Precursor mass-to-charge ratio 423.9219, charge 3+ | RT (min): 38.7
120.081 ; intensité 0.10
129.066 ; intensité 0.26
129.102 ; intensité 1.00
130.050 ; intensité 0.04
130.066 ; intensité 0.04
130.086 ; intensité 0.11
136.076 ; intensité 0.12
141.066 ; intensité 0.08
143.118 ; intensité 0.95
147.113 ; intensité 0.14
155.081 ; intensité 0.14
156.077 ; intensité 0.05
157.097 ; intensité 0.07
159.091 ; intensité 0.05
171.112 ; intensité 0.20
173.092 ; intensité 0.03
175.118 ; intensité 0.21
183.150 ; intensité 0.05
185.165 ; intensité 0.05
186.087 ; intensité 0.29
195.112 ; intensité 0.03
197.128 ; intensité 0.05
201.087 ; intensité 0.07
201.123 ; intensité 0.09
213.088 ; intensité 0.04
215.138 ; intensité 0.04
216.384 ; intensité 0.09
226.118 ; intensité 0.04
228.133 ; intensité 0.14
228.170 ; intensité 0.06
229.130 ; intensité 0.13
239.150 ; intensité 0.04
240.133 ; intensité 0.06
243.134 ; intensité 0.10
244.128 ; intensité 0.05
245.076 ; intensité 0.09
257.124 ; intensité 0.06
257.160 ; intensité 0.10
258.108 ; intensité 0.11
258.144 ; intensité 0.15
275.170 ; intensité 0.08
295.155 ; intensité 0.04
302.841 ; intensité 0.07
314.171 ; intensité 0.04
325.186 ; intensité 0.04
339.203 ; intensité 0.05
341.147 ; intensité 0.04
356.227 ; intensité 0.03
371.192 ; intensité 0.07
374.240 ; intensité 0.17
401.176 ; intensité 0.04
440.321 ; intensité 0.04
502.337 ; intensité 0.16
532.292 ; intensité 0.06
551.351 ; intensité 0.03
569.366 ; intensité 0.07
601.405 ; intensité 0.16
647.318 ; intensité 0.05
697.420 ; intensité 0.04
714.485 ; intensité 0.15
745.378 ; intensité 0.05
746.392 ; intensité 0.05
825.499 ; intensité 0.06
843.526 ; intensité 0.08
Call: AVGAGAELVKVQK
Match probability: 0.99
Elemental formula: C56H100N16O17
Error: -1.1 ppm
Order not fixed by the main ion series: A1-V2, A4-A6
Interpreted peaks:
120.081 ; intensité 0.10 = ?
129.066 ; intensité 0.26 = ?
129.102 ; intensité 1.00 = y(1)-H2O
130.050 ; intensité 0.04 = ?
130.066 ; intensité 0.04 = ?
130.086 ; intensité 0.11 = y(1)-NH3
136.076 ; intensité 0.12 = ?
141.066 ; intensité 0.08 = ?
143.118 ; intensité 0.95 = a(2)
147.113 ; intensité 0.14 = y(1)
155.081 ; intensité 0.14 = ?
156.077 ; intensité 0.05 = ?
157.097 ; intensité 0.07 = ?
159.091 ; intensité 0.05 = ?
171.112 ; intensité 0.20 = b(2)
173.092 ; intensité 0.03 = ?
175.118 ; intensité 0.21 = ?
183.150 ; intensité 0.05 = ?
185.165 ; intensité 0.05 = ?
186.087 ; intensité 0.29 = internal GAG
195.112 ; intensité 0.03 = ?
197.128 ; intensité 0.05 = ?
201.087 ; intensité 0.07 = ?
201.123 ; intensité 0.09 = ?
213.088 ; intensité 0.04 = ?
215.138 ; intensité 0.04 = ?
216.384 ; intensité 0.09 = ?
226.118 ; intensité 0.04 = ?
228.133 ; intensité 0.14 = b(3)
228.170 ; intensité 0.06 = ?
229.130 ; intensité 0.13 = ?
239.150 ; intensité 0.04 = ?
240.133 ; intensité 0.06 = ?
243.134 ; intensité 0.10 = ?
244.128 ; intensité 0.05 = ?
245.076 ; intensité 0.09 = ?
257.124 ; intensité 0.06 = internal GAGA
257.160 ; intensité 0.10 = y(2)-H2O
258.108 ; intensité 0.11 = internal GAE
258.144 ; intensité 0.15 = y(2)-NH3
275.170 ; intensité 0.08 = y(2)
295.155 ; intensité 0.04 = ?
302.841 ; intensité 0.07 = ?
314.171 ; intensité 0.04 = internal AEL
325.186 ; intensité 0.04 = ?
339.203 ; intensité 0.05 = ?
341.147 ; intensité 0.04 = ?
356.227 ; intensité 0.03 = y(3)-H2O
371.192 ; intensité 0.07 = internal GAEL
374.240 ; intensité 0.17 = y(3)
401.176 ; intensité 0.04 = ?
440.321 ; intensité 0.04 = internal LVKV
502.337 ; intensité 0.16 = y(4)
532.292 ; intensité 0.06 = ?
551.351 ; intensité 0.03 = ?
569.366 ; intensité 0.07 = ?
601.405 ; intensité 0.16 = y(5)
647.318 ; intensité 0.05 = ?
697.420 ; intensité 0.04 = ?
714.485 ; intensité 0.15 = y(6)
745.378 ; intensité 0.05 = ?
746.392 ; intensité 0.05 = ?
825.499 ; intensité 0.06 = ?
843.526 ; intensité 0.08 = y(7)

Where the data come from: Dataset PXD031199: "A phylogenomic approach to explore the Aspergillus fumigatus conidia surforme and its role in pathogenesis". Recorded for this sample: material: conidial surface peptides (trypsin shaving); medium: potato dextrose agar. The protein sample was treated with trypsin for digestion. Mass spectrometer: Q Exactive HF.